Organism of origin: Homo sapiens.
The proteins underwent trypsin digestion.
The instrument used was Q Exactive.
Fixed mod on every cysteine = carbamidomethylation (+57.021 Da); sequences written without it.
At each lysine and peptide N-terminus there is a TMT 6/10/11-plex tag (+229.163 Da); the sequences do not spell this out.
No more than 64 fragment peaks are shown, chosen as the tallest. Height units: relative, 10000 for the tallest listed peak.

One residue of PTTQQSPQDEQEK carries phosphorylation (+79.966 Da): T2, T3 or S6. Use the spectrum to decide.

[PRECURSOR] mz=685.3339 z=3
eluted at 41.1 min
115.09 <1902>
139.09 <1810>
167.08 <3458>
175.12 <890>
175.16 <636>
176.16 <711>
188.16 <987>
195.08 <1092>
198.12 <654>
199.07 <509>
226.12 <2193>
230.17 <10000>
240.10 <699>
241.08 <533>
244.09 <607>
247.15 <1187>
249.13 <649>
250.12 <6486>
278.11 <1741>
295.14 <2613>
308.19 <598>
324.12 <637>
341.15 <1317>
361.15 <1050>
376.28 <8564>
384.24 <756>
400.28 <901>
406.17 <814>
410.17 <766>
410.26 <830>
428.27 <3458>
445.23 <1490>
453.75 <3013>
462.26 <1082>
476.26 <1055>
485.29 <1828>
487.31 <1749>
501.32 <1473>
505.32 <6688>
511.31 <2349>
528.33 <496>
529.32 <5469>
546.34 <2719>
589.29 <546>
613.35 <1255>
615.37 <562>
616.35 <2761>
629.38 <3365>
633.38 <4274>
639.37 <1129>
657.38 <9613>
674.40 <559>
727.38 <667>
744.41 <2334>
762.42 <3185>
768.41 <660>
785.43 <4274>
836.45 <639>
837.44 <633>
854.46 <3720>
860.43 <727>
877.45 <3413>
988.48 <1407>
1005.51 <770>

The site is S6: PTTQQS[Phospho]PQDEQEK. The assignment to S6 agrees with b3 at 529.32, b4 at 657.38 and b5 at 785.43, while the assignment to T3 does not. b3 at 529.32, b4 at 657.38 and b5 at 785.43 can be matched with the modification on S6, but not with it on T2.

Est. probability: 99%
Annotation: intact tag 230.17; b4 657.38; y1 376.28; y2 505.32; b3 529.32; y3 633.38; b5 785.43; b6-H3PO4 854.46; b2 428.27; y5 877.45; a4 629.38; y4 762.42; y3-NH3 616.35; b3-H2O 511.31; y4-H2O 744.41; internal-PQ 226.12; y2-H2O 487.31; a3 501.32; y6-NH3 988.48; internal-PQD 341.15; b4-H2O 639.37; a2 400.28; b2-H2O 410.26; y6 1005.51; y5-NH3 860.43; b5-NH3 768.41; internal-PQ-CO 198.12; internal-QD 244.09; y3-H2O(2+) 308.19; y3-H2O 615.37